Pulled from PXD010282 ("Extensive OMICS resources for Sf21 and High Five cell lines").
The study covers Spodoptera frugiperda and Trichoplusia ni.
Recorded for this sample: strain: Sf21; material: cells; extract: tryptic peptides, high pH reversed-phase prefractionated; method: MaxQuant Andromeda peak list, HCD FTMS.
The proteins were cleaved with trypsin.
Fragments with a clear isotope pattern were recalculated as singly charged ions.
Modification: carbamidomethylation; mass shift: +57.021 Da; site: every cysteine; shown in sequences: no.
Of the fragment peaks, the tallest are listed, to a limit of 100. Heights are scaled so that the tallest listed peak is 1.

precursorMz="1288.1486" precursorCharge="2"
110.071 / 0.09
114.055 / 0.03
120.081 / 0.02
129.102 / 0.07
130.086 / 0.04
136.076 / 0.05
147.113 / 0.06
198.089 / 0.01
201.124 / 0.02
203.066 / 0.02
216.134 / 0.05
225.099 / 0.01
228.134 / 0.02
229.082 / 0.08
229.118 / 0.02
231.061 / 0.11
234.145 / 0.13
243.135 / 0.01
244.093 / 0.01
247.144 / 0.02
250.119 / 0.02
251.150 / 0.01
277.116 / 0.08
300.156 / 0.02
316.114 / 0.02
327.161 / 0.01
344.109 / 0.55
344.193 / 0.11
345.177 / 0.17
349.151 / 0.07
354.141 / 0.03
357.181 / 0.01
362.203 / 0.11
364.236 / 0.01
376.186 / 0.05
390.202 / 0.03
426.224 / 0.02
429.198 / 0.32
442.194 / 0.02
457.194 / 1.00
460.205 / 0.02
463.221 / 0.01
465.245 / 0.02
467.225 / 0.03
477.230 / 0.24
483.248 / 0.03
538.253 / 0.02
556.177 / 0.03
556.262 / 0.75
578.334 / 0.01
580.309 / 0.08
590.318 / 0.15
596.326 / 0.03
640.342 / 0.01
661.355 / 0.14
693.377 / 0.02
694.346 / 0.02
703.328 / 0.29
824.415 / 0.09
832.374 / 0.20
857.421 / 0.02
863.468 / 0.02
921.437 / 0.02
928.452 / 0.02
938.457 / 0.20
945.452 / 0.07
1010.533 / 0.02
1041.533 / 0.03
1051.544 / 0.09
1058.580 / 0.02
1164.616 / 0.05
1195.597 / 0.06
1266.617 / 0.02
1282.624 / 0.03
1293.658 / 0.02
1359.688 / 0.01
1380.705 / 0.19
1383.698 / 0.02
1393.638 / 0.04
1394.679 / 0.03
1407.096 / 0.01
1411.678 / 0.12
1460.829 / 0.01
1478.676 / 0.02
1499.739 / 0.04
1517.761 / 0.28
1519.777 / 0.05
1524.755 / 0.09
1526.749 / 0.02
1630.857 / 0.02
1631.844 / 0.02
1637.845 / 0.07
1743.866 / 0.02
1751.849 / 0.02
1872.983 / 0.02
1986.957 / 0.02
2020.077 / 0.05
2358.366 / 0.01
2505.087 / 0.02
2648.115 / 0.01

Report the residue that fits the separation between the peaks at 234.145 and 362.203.
Gap: 128.058 | Match: glutamine (Q) | Residue mass: 128.059

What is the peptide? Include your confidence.
[+42.0106]-ADDIVFELLHSEIINYALDQSK
Probability: 0.99

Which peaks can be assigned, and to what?
imm(H) 110.071, b1 114.055, imm(F) 120.081, y1-H2O 129.102, y1-NH3 130.086, imm(Y) 136.076, y1 147.113, internal-DI-CO 201.124, internal-DD-CO 203.066, y2-H2O 216.134, internal-HS 225.099, internal-IN 228.134, b2 229.082, internal-DI 229.118, internal-DD 231.061, y2 234.145, internal-EL 243.135, internal-DQ 244.093, internal-VF 247.144, internal-LH 251.150, internal-FE 277.116, internal-ALD 300.156, a3 316.114, b3 344.109, y3-H2O 344.193, y3-NH3 345.177, internal-NYA 349.151, internal-HSE 354.141, y3 362.203, internal-LLH 364.236, internal-VFE 376.186, internal-FEL 390.202, a4 429.198, b4 457.194, y4-NH3 460.205, internal-YALD 463.221, internal-LHSE 467.225, y4 477.230, b5-H2O 538.253, b5 556.262, y5 590.318, y6 661.355, b6 703.328, y7 824.415, b7 832.374, y15-H2O^2 863.468, y8-NH3 921.437, y8 938.457, b8 945.452, y17^2 1010.533, b18-NH3^2 1041.533, y9 1051.544, y10 1164.616, b10 1195.597, b11 1282.624, y11 1293.658, y12 1380.705, b12 1411.678, y13-H2O 1499.739, y13 1517.761, b13 1524.755, y14 1630.857, b14 1637.845, y16 1872.983

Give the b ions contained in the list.
b1, b2, b3, b4, b5, b6, b7, b8, b10, b11, b12, b13 and b14.

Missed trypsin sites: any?
Count: 0.

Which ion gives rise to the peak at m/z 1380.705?
The peak at m/z 1380.705 is y12: the last 12 residues (SEIINYALDQSK), charge 1+.